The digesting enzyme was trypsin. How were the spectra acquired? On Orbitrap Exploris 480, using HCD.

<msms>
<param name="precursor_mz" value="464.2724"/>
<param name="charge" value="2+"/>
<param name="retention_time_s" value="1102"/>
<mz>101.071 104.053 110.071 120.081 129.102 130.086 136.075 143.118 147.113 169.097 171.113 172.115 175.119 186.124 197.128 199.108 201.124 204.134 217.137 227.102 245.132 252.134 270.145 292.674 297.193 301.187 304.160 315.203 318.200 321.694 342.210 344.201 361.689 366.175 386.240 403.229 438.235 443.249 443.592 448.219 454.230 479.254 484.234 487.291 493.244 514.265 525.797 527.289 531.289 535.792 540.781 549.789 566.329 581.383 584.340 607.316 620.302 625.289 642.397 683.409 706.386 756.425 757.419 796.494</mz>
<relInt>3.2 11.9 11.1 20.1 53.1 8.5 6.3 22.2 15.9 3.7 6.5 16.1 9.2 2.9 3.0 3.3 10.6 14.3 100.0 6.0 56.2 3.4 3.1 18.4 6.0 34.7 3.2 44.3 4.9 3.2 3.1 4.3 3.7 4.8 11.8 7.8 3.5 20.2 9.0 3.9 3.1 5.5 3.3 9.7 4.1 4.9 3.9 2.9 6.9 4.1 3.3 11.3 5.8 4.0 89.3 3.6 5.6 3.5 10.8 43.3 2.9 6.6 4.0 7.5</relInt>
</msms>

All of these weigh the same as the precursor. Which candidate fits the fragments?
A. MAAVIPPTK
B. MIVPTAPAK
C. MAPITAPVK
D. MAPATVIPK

B, which is MIVPTAPAK. For the b and y ions, the match counts are 2 for A, 11 for B, 3 for C and 2 for D.

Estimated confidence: 0.99
Ion assignments: 104.053 -> immonium M, 129.102 -> y1-H2O, 130.086 -> y1-NH3, 147.113 -> y1, 169.097 -> AP internal, 171.113 -> PT-CO internal, 197.128 -> VP internal, 199.108 -> PT internal, 201.124 -> y2-NH3, 217.137 -> a2, 245.132 -> b2, 252.134 -> PTA-H2O internal, 270.145 -> PTA internal, 292.674 -> y6^2+, 297.193 -> y3-H2O, 315.203 -> y3, 342.210 -> y7^2+, 344.201 -> b3, 386.240 -> y4, 438.235 -> PTAPA internal, 487.291 -> y5, 566.329 -> y6-H2O, 584.340 -> y6, 683.409 -> y7, 796.494 -> y8